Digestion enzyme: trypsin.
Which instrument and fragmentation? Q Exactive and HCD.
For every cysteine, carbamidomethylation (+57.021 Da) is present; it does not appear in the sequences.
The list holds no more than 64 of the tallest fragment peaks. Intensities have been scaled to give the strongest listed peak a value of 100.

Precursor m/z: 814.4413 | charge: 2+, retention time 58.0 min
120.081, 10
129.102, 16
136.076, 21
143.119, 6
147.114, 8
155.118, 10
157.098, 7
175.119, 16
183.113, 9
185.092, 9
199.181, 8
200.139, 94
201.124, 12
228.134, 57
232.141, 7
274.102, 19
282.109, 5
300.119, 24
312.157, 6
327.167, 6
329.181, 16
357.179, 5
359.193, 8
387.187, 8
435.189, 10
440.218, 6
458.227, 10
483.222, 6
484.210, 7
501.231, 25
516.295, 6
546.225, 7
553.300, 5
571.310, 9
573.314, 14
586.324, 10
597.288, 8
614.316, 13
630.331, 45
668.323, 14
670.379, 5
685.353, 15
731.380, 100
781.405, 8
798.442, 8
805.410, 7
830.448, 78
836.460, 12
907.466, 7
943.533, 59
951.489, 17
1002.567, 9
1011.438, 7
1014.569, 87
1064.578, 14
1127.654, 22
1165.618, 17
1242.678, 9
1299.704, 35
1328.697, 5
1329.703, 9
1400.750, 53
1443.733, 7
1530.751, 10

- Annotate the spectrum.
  {"y1": 175.119, "int(VT-H2O)": 183.113, "a2": 200.139, "int(VT)": 201.124, "b2": 228.134, "y2": 232.141, "int(TGD)": 274.102, "b3-NH3": 312.157, "b3": 329.181, "int(GDIA)": 357.179, "int(ITGD)": 387.187, "b5-H2O": 483.222, "b5": 501.231, "y6": 516.295, "y7": 573.314, "a6": 586.324, "b6-NH3": 597.288, "b6": 614.316, "y8": 630.331, "b7-NH3": 668.323, "b7": 685.353, "y9": 731.380, "b8-NH3": 781.405, "b8": 798.442, "y10": 830.448, "y11": 943.533, "y12": 1014.569, "y13": 1127.654, "y14": 1242.678, "y15": 1299.704, "y16": 1400.750}

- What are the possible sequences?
  NITGDIALVTGGGGGLGR - 0.99

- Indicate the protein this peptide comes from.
  Uncharacterized protein (PSYICH_LOCUS14317, A0A9P0GLI4), residues 48 to 65.

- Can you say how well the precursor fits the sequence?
  Compared with the calculated m/z (814.4417), the error amounts to -0.5 ppm.

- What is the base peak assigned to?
  That peak, m/z 731.380, is y9: the last 9 residues (TGGGGGLGR), charge 1+.